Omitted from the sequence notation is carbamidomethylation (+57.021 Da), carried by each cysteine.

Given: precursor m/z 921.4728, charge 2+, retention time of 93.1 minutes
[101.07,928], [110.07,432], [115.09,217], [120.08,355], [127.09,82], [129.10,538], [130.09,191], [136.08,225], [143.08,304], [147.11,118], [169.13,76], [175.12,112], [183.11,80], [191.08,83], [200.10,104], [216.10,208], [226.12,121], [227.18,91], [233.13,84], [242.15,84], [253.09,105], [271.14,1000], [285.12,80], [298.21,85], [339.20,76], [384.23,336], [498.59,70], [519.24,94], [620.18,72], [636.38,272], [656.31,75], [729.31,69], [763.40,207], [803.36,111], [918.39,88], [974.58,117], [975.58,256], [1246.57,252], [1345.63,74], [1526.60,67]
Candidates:
* AAQILVTNLDFHDEQK | very high, 99%
Mods: none
Elemental formula: C81H128N22O27
Calculated mass: 1840.9319 Da
Precursor mass error: -0.5 ppm
Share of listed intensity explained: 71%
Bonds covered: 10 of 15
Source protein: Delta-1-pyrroline-5-carboxylate synthase (ALDH18A1, P54886)
Protein positions: 184-199
Observed mass: 1840.931 Da
Peaks accounted for:
147.11 y1
519.24 y4
656.31 y5
803.36 y6
918.39 y7
1246.57 y10
1345.63 y11
143.08 b2
271.14 b3
384.23 b4
129.10 y1-H2O
130.09 y1-NH3
115.09 a2
200.10 internal AQ
216.10 internal TN
227.18 internal IL
253.09 internal HD
101.07 immonium Q
110.07 immonium H
120.08 immonium F

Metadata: The sample derives from Homo sapiens. The sample: strain: HUVEC (primary human umbilical vein endothelial cells); material: endothelial cells; treatment: interleukin 1-beta; extract: nuclear protein fraction; method: label-free DDA, Q Exactive. Ion dissociation was performed by HCD.